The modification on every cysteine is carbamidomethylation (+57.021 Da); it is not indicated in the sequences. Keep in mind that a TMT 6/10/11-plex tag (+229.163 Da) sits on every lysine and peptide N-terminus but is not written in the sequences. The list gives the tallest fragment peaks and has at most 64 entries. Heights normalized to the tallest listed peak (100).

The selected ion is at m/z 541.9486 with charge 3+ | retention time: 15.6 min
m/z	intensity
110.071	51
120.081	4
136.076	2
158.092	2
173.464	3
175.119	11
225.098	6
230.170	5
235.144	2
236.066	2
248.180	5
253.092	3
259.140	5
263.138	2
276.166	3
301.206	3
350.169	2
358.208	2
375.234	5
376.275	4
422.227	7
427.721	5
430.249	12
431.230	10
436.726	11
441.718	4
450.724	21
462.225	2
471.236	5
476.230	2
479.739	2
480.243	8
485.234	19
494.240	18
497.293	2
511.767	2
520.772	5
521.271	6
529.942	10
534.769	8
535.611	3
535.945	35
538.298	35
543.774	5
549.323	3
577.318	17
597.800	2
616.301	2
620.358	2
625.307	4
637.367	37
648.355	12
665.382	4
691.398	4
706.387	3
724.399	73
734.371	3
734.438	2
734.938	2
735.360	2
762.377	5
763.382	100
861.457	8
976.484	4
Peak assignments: y1 +R at 175.119, y2 +T at 276.166, y3 +V at 375.234, y4 +Y at 538.298, y5 +V at 637.367, y6 +S at 724.399, y7 +H at 861.457, y7++ at 431.230, y8 +D at 976.484, y10++ +FA at 597.800, b1 +A at 301.206, b2 +E at 430.249, b3 +F at 577.318, b4 +A at 648.355, b5 +D at 763.382, b6++ +H at 450.724, b7++ +S at 494.240, b8++ +V at 543.774, b9++ +Y at 625.307, y1-NH3 at 158.092, y2-NH3 at 259.140, y3-NH3 at 358.208, y4-NH3 at 521.271, y6-H2O at 706.387, y7-H2O++ at 422.227, y8-H2O++ at 479.739, b6-H2O++ at 441.718, b7-H2O++ at 485.234, b8-H2O++ at 534.769, b9-H2O++ at 616.301, a3 at 549.323, a4 at 620.358, parent-H2O+++ at 535.945, int HS at 225.098, int VY-CO at 235.144, int DH at 253.092, int VY at 263.138, int SVY at 350.169, immonium H at 110.071, immonium F at 120.081, immonium Y at 136.076, tag ion at 230.170
Proposed peptide: AEFADHSVYVTR
Reliability: very strong, 99%
Modified residues: only the fixed ones
Monoisotopic mass: 1622.8256 Da
Precursor mass error: -1.0 ppm
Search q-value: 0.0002
From protein: Amine oxidase (CTHT_0016800, G0S2D0)
Residues: 581-592
Protein's organism: Chaetomium thermophilum

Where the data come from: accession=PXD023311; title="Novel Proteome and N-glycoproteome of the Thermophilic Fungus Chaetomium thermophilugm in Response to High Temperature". Organism(s): Thermochaetoides thermophila. Sample conditions: strain: CGMCC 3.17990; material: mycelium; medium: CCM medium; time: 3 days growth; temperature: 30, 50 and 55 °C mixed in one TMT set; fraction: 15. Protease: trypsin. How were the spectra acquired? On Q Exactive Plus, using HCD.